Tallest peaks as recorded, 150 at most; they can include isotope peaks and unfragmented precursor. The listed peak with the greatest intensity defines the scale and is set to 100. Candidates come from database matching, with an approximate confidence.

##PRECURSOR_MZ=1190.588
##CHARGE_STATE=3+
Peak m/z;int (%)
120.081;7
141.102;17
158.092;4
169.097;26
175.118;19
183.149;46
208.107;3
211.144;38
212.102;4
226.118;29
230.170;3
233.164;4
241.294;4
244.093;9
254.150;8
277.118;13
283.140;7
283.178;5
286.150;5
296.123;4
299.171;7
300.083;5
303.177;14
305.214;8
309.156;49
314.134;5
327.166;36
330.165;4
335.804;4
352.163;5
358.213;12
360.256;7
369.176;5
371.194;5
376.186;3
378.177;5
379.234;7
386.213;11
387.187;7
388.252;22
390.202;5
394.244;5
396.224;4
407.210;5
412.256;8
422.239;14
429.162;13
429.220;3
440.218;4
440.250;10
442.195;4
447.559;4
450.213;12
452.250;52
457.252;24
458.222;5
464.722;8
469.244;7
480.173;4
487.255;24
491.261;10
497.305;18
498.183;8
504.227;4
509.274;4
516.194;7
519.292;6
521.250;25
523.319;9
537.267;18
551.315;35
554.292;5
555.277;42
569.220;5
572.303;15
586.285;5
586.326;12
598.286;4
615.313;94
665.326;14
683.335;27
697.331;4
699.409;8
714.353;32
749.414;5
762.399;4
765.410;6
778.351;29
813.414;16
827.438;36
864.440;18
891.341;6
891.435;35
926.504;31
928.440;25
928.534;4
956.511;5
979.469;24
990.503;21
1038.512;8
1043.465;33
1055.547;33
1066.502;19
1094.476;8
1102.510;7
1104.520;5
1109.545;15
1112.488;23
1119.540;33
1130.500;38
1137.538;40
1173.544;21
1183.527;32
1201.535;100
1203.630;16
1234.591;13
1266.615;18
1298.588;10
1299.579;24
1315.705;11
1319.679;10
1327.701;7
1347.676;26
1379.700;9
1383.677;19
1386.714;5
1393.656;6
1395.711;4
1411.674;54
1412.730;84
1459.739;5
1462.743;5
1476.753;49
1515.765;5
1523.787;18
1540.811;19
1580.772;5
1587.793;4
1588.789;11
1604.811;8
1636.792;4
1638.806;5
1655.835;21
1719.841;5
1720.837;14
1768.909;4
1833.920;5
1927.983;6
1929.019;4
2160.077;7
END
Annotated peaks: 175.12 y1 +R, 303.18 y2 +Q, 450.21 y3 +M[Oxidation], 521.25 y4 +A, 778.35 y6 +QE, 891.44 y7 +I, 990.50 y8 +V, 1119.54 y9 +E, 1266.62 y10 +F, 1379.70 y11 +L, 1476.75 y12 +P, 1604.81 y13 +Q, 1719.84 y14 +D, 452.25 b1 +[TMTpro]-M[Oxidation], 615.31 b2 +Y, 813.41 b4 +PT, 928.44 b5 +D, 1043.47 b6 +D, 1130.50 b7 +S, 1201.54 b8 +A, 1298.59 b9 +P, 1411.67 b10 +L, 1636.79 b13 +PAG, 158.09 y1-NH3, 286.15 y2-NH3, 386.21 y3-CH4SO, 457.25 y4-CH4SO, 504.23 y4-NH3, 714.35 y6-CH4SO, 827.44 y7-CH4SO, 926.50 y8-CH4SO, 1055.55 y9-CH4SO, 1102.51 y9-NH3, 1315.71 y11-CH4SO, 1540.81 y13-CH4SO, 1587.79 y13-NH3, 1655.84 y14-CH4SO, 551.32 b2-CH4SO, 749.41 b4-CH4SO, 864.44 b5-CH4SO, 979.47 b6-CH4SO, 1066.50 b7-CH4SO, 1112.49 b7-H2O, 1137.54 b8-CH4SO, 1183.53 b8-H2O, 1234.59 b9-CH4SO, 1347.68 b10-CH4SO, 1393.66 b10-H2O, 1515.77 b12-CH4SO, 1173.54 a8, 1383.68 a10, 226.12 int. PAG, 296.12 int. PTD-H2O, 314.13 int. PTD, 327.17 int. PAGT, 330.17 int. TLD, 358.21 int. PLF, 371.19 int. IQE, 376.19 int. FEV, 379.23 int. APLP, 387.19 int. GTLD, 390.20 int. LFE, 429.16 int. PTDD, 440.25 int. PAGTL, 458.22 int. TLDQ, 487.26 int. PLFE, 516.19 int. PTDDS, 555.28 int. PAGTLD, 586.33 int. PLFEV, 699.41 int. PLFEVI, 120.08 imm F, 305.21 tag ion
Call: [TMTpro]-M[Oxidation]YPTDDSAPLPAGTLDQPLFEVIQEAM[Oxidation]QR
Est. probability: 99%
Modifications: a TMTpro tag on the N-terminus, oxidation on M1 and oxidation on M27 | Formula: C150[13C]7H246N36[15N]2O52S2 | Monoisotopic mass: 3568.7390 Da | Explained intensity: 64% | Residues the ladder does not order: P3-T4, P11-G13, T14-L15, Q24-E25

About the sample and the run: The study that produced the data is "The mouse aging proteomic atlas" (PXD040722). This one is from Mus musculus. Sample details: strain: C57BL/6J; genotype: wild type; mixed in run: ages 6, 15, 24 and 30 months. The digestion used trypsin. The instrument was Orbitrap Fusion Lumos.